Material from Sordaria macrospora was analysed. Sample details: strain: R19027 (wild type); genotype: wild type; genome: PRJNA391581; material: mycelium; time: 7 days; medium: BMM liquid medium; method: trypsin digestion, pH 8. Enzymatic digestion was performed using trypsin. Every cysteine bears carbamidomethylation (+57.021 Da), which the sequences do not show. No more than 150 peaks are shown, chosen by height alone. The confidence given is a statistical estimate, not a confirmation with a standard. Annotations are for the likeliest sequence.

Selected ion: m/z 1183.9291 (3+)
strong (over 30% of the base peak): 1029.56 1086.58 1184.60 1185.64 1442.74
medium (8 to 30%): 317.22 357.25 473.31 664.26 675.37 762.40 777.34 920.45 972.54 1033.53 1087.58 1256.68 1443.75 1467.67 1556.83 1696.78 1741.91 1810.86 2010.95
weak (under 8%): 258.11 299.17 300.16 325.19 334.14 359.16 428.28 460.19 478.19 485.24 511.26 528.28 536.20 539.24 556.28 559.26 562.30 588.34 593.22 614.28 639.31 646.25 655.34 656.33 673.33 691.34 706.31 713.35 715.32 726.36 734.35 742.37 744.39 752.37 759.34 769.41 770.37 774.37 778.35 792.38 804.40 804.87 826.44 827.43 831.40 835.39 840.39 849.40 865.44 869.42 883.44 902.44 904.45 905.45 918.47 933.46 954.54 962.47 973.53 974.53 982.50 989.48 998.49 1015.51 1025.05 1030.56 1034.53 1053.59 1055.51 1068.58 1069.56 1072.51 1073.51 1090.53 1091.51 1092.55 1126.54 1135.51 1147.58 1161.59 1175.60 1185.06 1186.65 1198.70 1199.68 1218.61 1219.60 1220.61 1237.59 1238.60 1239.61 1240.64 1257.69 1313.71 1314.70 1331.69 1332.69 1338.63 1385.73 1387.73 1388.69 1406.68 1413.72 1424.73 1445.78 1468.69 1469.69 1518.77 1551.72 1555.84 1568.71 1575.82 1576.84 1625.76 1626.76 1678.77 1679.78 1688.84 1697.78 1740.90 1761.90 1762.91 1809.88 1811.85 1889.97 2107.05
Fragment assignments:
y3: 317.22
y5: 473.31
y6: 588.34
y7: 675.37
y8: 762.40
y10: 972.54
y11: 1029.56
y12: 1086.58
y13: 1185.64
y14: 1256.68
y15: 1385.73
y16: 1442.74
y17: 1555.84
y19: 1740.90
b3: 334.14
b5: 536.20
b6: 593.22
b7: 664.26
b8: 777.34
b11: 1090.53
b12: 1237.59
b13: 1338.63
b14: 1467.67
b14^2: 734.35
b15: 1568.71
b16: 1625.76
b17: 1696.78
b18: 1809.88
y8-H2O: 744.39
y12-H2O: 1068.58
y12-NH3: 1069.56
y16-H2O: 1424.73
y17-H2O^2: 769.41
b7-H2O: 646.25
b8-H2O: 759.34
b11-H2O: 1072.51
b16-NH3^2: 804.87
b17-H2O: 1678.77
b17-NH3^2: 840.39
int GEA: 258.11
int IGQ: 299.17
int IGE: 300.16
int GGPL: 325.19
int ETGA: 359.16
y11 iso1: 1030.56
y12 iso1: 1087.58
y13 iso1: 1186.65
b12 iso1: 1238.60
y14 iso1: 1257.69
y16 iso1: 1443.75
b16 iso1: 1626.76
b17-H2O iso1: 1679.78
b17 iso1: 1697.78
Hits: {"AFDSDGAIGKQFTETGAIGQIGEAVGGPLSSDGVIGK": 0.99}
Chemical formula: C154H245N41O55 | Theoretical neutral mass: 3548.7635 Da | Mass error: +0.6 ppm | Intensity explained: 62% | Cleavages seen: 26 of 36 | Source protein: Uncharacterized protein (SMACR_04724, A0A8S8ZL00) | Position in protein: 42-78 | Protein's organism: Sordaria macrospora | Neutral mass: 3548.765 Da